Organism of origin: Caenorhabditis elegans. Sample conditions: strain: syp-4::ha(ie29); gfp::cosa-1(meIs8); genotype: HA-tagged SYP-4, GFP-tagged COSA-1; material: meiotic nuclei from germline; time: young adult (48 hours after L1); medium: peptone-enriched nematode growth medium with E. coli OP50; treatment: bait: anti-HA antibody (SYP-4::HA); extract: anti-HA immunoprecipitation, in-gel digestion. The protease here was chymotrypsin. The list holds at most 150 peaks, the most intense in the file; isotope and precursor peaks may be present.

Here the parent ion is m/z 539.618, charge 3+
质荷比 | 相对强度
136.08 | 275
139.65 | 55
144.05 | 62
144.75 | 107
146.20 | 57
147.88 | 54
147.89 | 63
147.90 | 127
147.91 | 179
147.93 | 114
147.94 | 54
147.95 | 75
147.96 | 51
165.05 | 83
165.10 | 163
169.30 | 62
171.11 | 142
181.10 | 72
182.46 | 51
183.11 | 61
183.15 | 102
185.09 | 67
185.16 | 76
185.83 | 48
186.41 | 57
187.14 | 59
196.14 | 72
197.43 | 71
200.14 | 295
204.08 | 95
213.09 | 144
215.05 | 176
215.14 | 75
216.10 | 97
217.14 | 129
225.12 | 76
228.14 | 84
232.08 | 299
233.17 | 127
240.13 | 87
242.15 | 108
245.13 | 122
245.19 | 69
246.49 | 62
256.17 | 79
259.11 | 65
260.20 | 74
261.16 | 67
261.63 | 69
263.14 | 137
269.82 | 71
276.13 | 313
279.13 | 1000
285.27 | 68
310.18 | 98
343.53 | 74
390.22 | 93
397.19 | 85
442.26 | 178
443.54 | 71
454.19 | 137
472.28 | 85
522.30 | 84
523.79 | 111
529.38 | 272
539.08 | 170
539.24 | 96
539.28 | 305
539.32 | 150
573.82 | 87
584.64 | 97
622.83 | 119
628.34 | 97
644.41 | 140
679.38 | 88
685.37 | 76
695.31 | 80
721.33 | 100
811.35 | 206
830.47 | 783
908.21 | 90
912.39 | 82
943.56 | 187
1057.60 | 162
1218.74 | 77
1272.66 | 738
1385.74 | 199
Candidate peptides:
1. AC(cam)IGGTNLGEDIRKL [99%]
Formula: C67H117N21O23S | Calculated mass: 1615.8352 Da | Intensity explained: 23% | Bonds covered: 7 of 14 | Precursor neutral mass: 1615.832 Da | Residues whose order the peaks leave open: A1-C2, I3-T6, G9-E10, I12-R13, K14-L15
Fragment annotation:
ion	m/z
y3-NH3++	200.14
a2+	204.08
int. GGT	216.10
int. IGG	228.14
b2+	232.08
y2+	260.20
y8++	472.28
y4+	529.38
y12-NH3++	628.34
y5+	644.41
y7+	830.47
y8+	943.56
y9+	1057.60